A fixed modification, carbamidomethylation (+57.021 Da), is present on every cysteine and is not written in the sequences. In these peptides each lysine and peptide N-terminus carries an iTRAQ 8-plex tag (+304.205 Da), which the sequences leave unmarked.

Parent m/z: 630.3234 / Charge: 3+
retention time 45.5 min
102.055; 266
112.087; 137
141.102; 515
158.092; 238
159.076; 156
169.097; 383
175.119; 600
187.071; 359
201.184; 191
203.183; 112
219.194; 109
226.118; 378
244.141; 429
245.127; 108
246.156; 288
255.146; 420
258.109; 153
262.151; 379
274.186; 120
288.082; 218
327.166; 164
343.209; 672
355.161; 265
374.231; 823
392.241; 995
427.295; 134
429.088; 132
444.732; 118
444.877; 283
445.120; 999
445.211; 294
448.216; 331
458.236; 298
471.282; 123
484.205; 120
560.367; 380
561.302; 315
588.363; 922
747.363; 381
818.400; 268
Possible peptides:
  SPVPAGEEAGELGESR 99%
Calculated monoisotopic mass: 1887.9481 Da
Mass error: +0.1 ppm
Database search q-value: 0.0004
Source protein: VPS39 subunit of HOPS complex (Vps39, A0A0G2KA50)
Position in protein: 644-659
Assignments: b1+ at 392.241, b3+ at 588.363, y1+ at 175.119, PA-CO internal at 141.102, y2-H2O+ at 244.141, PA internal at 169.097, y7+ at 747.363, a3+ at 560.367, y2+ at 262.151, PAG internal at 226.118, GE internal at 187.071, y4+ at 448.216, y5+ at 561.302, y8+ at 818.400, immonium E at 102.055, PAGE internal at 355.161, y1-NH3+ at 158.092, GE-CO internal at 159.076, AGE internal at 258.109, immonium R-NH3 at 112.087, b2-H2O+ at 471.282, PAGEE internal at 484.205, y2-NH3+ at 245.127

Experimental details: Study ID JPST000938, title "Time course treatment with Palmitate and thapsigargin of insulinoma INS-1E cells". The specimen is from Rattus rattus. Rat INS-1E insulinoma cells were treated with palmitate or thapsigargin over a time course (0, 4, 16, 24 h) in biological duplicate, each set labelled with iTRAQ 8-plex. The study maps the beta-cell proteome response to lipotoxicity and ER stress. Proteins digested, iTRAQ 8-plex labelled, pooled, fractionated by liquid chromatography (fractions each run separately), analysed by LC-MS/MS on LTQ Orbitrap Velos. Experimental condition: material: INS-1E insulinoma cells; strain: INS-1E. Proteolysis was carried out with trypsin. Run on LTQ Orbitrap Velos, fragmented with HCD.